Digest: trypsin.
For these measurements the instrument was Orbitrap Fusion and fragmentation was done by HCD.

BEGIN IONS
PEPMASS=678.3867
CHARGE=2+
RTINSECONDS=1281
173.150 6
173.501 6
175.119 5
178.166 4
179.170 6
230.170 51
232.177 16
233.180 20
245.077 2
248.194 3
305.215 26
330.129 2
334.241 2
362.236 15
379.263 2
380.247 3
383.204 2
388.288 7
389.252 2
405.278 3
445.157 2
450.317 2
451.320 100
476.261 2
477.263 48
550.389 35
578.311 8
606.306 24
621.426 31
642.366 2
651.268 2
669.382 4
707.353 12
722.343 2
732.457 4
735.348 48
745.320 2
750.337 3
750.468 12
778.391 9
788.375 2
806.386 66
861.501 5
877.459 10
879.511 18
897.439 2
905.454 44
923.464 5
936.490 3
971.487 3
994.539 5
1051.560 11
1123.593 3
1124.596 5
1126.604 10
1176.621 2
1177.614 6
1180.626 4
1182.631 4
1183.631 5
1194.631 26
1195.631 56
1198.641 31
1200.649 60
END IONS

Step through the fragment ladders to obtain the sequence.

The precursor at m/z 678.3867 with charge 2+ has a neutral mass of 1354.759 Da.

The y ladder begins at 19.018 (water plus a proton) and is read from the C-terminus:
y1 451.320: +432.302 = K(+304.21)
y2 550.389: +99.069 = V
y3 621.426: +71.037 = A
y4 750.468: +129.042 = E
y5 879.511: +129.043 = E
y6 994.539: +115.028 = D
Step from the final y ion to the whole peptide (MH+): 361.23 = G with the terminal +304.21

Reading from the N-terminal end, the b series starts at a proton (1.007):
b1 362.236: +361.229 = G with the terminal +304.21
b2 477.263: +115.027 = D
b3 606.306: +129.043 = E
b4 735.348: +129.042 = E
b5 806.386: +71.038 = A
b6 905.454: +99.068 = V
Step from the last b ion to MH+ less water: 432.30 = K(+304.21)

Peptide matched to the spectrum: (+304.21)-GDEEAVK(+304.21), computed mass 1354.759 Da.

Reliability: firm
Peak labels: 451.32 -> y1; 806.39 -> b5; 477.26 -> b2; 735.35 -> b4; 905.45 -> b6; 550.39 -> y2; 621.43 -> y3; 305.22 -> whole tag; 606.31 -> b3; 879.51 -> y5; 362.24 -> b1; 750.47 -> y4; 707.35 -> a4; 877.46 -> a6; 778.39 -> a5; 578.31 -> a3; 994.54 -> y6; 861.50 -> y5-H2O; 669.38 -> precursor-H2O(2+); 732.46 -> y4-H2O; 334.24 -> a1; 445.16 -> int(DEEA); 788.38 -> b5-H2O; 245.08 -> int(DE); 330.13 -> int(EEA)